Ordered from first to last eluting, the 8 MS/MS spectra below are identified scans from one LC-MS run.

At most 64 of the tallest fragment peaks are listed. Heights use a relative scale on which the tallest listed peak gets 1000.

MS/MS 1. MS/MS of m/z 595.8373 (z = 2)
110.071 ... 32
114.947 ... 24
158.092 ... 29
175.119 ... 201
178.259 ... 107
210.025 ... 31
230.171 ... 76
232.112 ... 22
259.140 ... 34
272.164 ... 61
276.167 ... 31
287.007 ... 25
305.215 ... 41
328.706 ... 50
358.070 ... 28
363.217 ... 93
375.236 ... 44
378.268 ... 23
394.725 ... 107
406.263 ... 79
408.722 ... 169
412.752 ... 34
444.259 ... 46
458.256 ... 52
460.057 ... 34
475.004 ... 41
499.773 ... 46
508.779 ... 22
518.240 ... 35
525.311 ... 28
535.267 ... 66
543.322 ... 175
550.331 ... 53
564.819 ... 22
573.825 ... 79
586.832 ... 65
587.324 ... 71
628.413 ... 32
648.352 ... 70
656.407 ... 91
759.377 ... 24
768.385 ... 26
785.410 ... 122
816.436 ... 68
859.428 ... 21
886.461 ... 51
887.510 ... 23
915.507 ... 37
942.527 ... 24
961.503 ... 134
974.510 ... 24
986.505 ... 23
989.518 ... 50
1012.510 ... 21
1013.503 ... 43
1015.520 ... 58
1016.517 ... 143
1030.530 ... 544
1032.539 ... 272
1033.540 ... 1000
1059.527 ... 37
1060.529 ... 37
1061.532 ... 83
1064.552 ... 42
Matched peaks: 110.07 [H immonium], 158.09 [y1-NH3], 175.12 [y1], 259.14 [y2-NH3], 276.17 [y2], 305.22 [whole tag], 375.24 [y3], 378.27 [a1], 406.26 [b1], 408.72 [b4²⁺], 458.26 [b5²⁺], 499.77 [b6-H2O²⁺], 508.78 [b6²⁺], 518.24 [y4-NH3], 525.31 [b2-H2O], 535.27 [y4], 543.32 [b2], 586.83 [parent-H2O²⁺], 587.32 [parent-NH3²⁺], 628.41 [a3], 648.35 [y5], 656.41 [b3], 768.39 [y6-NH3], 785.41 [y6], 816.44 [b4], 887.51 [a5], 915.51 [b5]
Call: [TMTpro]-THIC[Carbamidomethyl]VTR (very high)
Precursor mass error: +3.2 ppm; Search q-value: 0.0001; Protein match: Long-chain specific acyl-CoA dehydrogenase, mitochondrial (Acadl, P51174); Observed mass: 1189.660 Da; Order not fixed by the main ion series: none

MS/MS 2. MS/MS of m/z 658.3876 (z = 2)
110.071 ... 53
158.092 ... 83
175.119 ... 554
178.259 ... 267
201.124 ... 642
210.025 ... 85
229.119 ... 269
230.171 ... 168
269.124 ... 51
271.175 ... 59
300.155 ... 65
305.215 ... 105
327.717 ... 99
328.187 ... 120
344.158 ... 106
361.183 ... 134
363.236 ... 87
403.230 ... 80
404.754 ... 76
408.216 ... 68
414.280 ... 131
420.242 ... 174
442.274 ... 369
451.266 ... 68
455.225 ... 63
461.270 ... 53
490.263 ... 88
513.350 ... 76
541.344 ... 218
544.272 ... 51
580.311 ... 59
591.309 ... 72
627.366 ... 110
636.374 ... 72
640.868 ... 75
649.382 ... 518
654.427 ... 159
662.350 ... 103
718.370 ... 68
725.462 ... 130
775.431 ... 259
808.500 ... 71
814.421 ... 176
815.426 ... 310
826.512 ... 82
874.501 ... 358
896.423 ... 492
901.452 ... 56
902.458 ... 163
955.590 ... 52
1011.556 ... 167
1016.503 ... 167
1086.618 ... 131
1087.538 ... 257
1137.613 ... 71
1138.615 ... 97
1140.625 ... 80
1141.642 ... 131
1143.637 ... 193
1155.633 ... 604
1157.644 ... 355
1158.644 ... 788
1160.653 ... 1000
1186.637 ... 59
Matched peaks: 110.07 [H immonium], 158.09 [y1-NH3], 175.12 [y1], 305.22 [whole tag], 414.28 [a1], 442.27 [b1], 513.35 [a2], 541.34 [b2], 544.27 [y5-NH3], 649.38 [parent-H2O²⁺], 654.43 [b3], 662.35 [y6], 775.43 [y7], 874.50 [y8]
Call: [TMTpro]-HVITLGSER (high); alternatively [TMTpro]-HVITLSGER (very low)
The order of two neighbouring residues is in doubt.
Precursor mass error: +2.0 ppm; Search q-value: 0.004; Protein match: Actin-like 11 (Actl11, Q9D5V1); Observed mass: 1314.761 Da; Order not fixed by the main ion series: T4-E8

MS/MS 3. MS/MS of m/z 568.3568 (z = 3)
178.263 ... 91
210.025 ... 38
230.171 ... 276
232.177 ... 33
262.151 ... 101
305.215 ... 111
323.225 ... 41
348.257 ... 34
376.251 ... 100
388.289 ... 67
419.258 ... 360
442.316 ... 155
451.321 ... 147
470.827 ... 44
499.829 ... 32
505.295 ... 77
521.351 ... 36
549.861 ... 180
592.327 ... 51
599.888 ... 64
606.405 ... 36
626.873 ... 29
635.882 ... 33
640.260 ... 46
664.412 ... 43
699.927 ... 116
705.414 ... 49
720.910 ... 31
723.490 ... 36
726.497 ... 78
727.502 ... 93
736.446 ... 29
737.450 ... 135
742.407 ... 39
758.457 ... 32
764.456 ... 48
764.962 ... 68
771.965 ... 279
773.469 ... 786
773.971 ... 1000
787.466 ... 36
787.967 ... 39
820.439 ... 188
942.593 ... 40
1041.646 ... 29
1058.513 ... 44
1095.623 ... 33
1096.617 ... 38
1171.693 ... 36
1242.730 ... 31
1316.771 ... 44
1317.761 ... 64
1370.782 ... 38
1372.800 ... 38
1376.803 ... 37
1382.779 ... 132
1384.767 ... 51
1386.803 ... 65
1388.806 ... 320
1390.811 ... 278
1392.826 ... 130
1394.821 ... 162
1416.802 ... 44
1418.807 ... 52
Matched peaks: 305.22 [whole tag], 348.26 [a1], 376.25 [b1], 442.32 [y2²⁺], 451.32 [y1], 499.83 [y3²⁺], 505.30 [b2], 592.33 [b3], 599.89 [y5²⁺], 626.87 [b6²⁺], 664.41 [y6²⁺], 705.41 [b4], 820.44 [b5]
Call: [TMTpro]-AESIDK[TMTpro]K[TMTpro] (high)
Precursor mass error: +2.3 ppm; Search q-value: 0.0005; Protein match: Charged multivesicular body protein 5 (Chmp5, Q9D7S9); Observed mass: 1702.049 Da; Order not fixed by the main ion series: none

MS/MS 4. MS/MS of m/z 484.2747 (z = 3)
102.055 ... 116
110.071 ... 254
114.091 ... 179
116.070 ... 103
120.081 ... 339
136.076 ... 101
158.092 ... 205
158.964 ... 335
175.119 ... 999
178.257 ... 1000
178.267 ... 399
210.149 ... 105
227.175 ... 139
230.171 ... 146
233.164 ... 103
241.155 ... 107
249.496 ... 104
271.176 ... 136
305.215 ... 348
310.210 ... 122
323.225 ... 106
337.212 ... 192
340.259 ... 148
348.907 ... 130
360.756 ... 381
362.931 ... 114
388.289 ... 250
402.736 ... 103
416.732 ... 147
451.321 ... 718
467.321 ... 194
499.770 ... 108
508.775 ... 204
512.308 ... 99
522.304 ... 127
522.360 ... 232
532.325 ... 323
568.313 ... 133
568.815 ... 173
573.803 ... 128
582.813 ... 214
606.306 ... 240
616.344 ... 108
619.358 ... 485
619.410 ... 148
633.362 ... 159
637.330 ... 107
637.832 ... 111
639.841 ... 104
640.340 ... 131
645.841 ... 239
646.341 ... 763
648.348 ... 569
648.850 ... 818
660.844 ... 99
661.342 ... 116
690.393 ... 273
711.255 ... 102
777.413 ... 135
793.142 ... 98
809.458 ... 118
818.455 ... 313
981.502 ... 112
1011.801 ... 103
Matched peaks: 120.08 [F immonium], 158.09 [y1-NH3], 175.12 [y1], 271.18 [y2-NH3], 305.22 [whole tag], 416.73 [b5²⁺], 499.77 [b7-H2O²⁺], 508.78 [b7²⁺], 522.30 [y4], 573.80 [b8-NH3²⁺], 616.34 [b3-NH3], 619.36 [y5], 633.36 [b3], 690.39 [y6], 818.46 [y7]
Call: [TMTpro]-GRDQAPSFLR (very high)
Precursor mass error: +0.7 ppm; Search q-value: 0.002; Protein match: Obscurin, cytoskeletal calmodulin and titin-interacting RhoGEF (Obscn, F6TJX7); Observed mass: 1449.802 Da; Order not fixed by the main ion series: G1-D3, F8-L9

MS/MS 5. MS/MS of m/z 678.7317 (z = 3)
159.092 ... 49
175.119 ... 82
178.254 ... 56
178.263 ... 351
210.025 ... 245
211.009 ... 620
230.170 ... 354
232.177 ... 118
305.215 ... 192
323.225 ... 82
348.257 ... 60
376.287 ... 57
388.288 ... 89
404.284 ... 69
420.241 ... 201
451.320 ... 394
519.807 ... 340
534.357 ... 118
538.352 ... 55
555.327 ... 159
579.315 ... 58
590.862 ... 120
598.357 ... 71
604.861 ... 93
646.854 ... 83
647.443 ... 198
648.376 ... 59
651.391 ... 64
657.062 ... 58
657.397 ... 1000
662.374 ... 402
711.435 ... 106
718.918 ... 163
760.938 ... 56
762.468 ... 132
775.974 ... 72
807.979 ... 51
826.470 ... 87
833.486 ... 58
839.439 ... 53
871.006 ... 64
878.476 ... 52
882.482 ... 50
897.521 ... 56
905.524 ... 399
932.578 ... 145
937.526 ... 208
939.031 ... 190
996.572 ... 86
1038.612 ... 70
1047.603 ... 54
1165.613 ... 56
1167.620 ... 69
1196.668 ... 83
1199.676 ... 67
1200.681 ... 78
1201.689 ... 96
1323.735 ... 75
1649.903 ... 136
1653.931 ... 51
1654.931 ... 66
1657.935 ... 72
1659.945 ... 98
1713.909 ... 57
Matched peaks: 305.22 [whole tag], 420.24 [b1], 451.32 [y1], 519.81 [b4²⁺], 534.36 [y2-CH4SO], 555.33 [b5²⁺], 598.36 [y2], 604.86 [b6²⁺], 647.44 [y3-CH4SO], 657.40 [parent-CH4SO³⁺], 662.37 [b7²⁺], 711.44 [y3], 718.92 [b8²⁺], 762.47 [y4-CH4SO], 775.97 [y9-CH4SO²⁺], 807.98 [y9²⁺], 826.47 [y4], 932.58 [y6-CH4SO], 996.57 [y6], 1038.61 [b4], 1047.60 [y7-CH4SO], 1323.74 [b7]
Call: [TMTpro]-DAK[TMTpro]DAVDLM[Oxidation]K[TMTpro] (very high)
Precursor mass error: +4.1 ppm; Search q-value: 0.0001; Protein match: Serine hydrolase BPHL (Bphl, Q8R164); Observed mass: 2033.173 Da; Order not fixed by the main ion series: A2-D4

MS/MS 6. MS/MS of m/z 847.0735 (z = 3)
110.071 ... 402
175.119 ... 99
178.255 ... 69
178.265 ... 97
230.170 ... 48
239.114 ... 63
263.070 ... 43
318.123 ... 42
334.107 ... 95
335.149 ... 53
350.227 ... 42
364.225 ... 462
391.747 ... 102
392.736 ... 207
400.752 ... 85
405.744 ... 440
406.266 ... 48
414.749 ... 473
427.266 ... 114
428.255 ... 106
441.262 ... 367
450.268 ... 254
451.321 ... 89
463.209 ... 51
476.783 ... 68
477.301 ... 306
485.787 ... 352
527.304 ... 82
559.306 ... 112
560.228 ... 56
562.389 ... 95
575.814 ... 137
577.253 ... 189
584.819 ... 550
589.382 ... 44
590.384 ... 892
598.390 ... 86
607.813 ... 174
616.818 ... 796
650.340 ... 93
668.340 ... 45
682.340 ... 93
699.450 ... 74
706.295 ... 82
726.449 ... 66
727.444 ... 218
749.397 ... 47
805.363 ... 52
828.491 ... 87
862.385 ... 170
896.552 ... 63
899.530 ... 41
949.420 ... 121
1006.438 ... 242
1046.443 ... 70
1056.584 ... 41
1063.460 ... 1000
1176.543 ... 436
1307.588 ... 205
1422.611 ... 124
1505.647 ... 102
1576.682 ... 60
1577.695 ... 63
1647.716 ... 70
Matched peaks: 110.07 [H immonium], 175.12 [y1], 239.11 [int(HT)], 263.07 [int(M[Oxidation]D)], 318.12 [y2-NH3], 334.11 [int(AM[Oxidation]D)], 335.15 [y2], 364.23 [b4²⁺], 405.74 [b5-H2O²⁺], 406.27 [b1], 414.75 [b5²⁺], 441.26 [b6-H2O²⁺], 450.27 [b6²⁺], 463.21 [y3], 476.78 [b7-H2O²⁺], 477.30 [b2], 485.79 [b7²⁺], 559.31 [b8²⁺], 560.23 [y4-NH3], 562.39 [a3], 577.25 [y4], 590.38 [b3], 607.81 [b9-H2O²⁺], 616.82 [b9²⁺], 682.34 [b10²⁺], 699.45 [a4], 706.30 [y5], 727.44 [b4], 805.36 [y6], 828.49 [b5], 862.39 [y7], 899.53 [b6], 949.42 [y8], 1006.44 [y9], 1046.44 [y10-NH3], 1063.46 [y10], 1176.54 [y11], 1307.59 [y12], 1422.61 [y13], 1505.65 [y14-CH4SO], 1576.68 [y15-CH4SO], 1577.70 [y15-CH4SO M+1], 1647.72 [y16-CH4SO]
Call: [TMTpro]-TAIHTAAM[Oxidation]DMLGGSGVENQC[Carbamidomethyl]R (very high)
Precursor mass error: +1.5 ppm; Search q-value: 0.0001; Observed mass: 2538.199 Da; Order not fixed by the main ion series: none

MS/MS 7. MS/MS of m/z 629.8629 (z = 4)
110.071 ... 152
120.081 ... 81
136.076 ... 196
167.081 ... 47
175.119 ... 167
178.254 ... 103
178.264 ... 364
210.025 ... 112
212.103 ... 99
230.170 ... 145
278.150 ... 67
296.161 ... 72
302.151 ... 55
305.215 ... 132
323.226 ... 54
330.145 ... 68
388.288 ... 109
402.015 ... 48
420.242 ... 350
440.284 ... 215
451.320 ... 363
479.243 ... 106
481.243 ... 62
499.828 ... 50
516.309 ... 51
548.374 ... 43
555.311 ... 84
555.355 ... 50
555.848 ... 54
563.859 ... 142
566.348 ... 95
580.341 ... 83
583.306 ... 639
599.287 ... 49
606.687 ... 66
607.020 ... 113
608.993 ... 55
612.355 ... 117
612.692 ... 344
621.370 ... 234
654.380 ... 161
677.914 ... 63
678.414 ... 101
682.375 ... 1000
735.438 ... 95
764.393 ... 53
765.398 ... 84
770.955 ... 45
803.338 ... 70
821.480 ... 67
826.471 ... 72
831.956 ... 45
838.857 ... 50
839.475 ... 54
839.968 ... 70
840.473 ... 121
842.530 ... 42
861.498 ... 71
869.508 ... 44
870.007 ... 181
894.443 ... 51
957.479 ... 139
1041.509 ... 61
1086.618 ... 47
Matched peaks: 136.08 [Y immonium], 278.15 [int(PPT-H2O)], 296.16 [int(PPT)], 305.22 [whole tag], 420.24 [b1], 451.32 [y1], 481.24 [int(PPTAN)], 499.83 [y3²⁺], 555.31 [a2], 563.86 [y4²⁺], 566.35 [y2], 583.31 [b2], 612.36 [y11³⁺], 621.37 [y5²⁺], 654.38 [a3], 677.91 [y6²⁺], 678.41 [y6²⁺ M+1], 682.38 [b3], 839.48 [parent³⁺], 869.51 [y10²⁺]
Call: [TMTpro]-DYVPPTANLDQK[TMTpro]DK[TMTpro] (very high)
Precursor mass error: +4.8 ppm; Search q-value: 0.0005; Protein match: Staphylococcal nuclease domain-containing protein 1 (Snd1, Q78PY7); Observed mass: 2515.422 Da; Order not fixed by the main ion series: P5-N8

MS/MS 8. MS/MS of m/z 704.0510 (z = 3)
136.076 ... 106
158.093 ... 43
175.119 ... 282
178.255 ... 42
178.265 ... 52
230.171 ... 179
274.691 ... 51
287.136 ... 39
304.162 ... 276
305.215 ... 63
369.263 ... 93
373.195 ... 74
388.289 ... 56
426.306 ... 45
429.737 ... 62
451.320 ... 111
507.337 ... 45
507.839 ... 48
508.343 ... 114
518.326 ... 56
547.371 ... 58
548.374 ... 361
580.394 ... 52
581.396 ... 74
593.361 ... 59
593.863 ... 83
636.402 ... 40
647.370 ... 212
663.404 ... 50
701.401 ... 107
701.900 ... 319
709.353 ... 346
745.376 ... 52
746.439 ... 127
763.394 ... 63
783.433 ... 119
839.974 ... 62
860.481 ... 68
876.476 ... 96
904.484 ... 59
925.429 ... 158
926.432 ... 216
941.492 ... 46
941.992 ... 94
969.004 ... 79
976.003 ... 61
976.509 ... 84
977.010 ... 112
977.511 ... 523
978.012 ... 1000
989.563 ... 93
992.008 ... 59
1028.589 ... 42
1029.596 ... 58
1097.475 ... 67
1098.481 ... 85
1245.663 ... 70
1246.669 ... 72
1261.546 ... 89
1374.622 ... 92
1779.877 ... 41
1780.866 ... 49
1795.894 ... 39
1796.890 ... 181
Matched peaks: 136.08 [Y immonium], 158.09 [y1-NH3], 175.12 [y1], 287.14 [y2-NH3], 304.16 [y2], 305.22 [whole tag], 369.26 [b1²⁺], 507.34 [b3²⁺], 507.84 [b3²⁺ M+1], 593.36 [b5²⁺], 593.86 [b5²⁺ M+1], 701.40 [b7²⁺], 709.35 [y5], 925.43 [y7], 1097.48 [y9], 1098.48 [y9 M+1]
Call: [TMTpro]-K[TMTpro]LYGDTDYLEER (very high)
Precursor mass error: +3.4 ppm; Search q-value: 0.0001; Protein match: CTP synthase 1 (Ctps1, P70698); Observed mass: 2109.131 Da; Order not fixed by the main ion series: L2-Y3, G4-D5, T6-D7, Y8-E10

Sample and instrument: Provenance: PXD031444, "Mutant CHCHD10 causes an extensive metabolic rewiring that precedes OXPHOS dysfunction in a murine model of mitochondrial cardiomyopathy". Sample species: Mus musculus. The digestion used trypsin. Instrument: Orbitrap Fusion Lumos, HCD.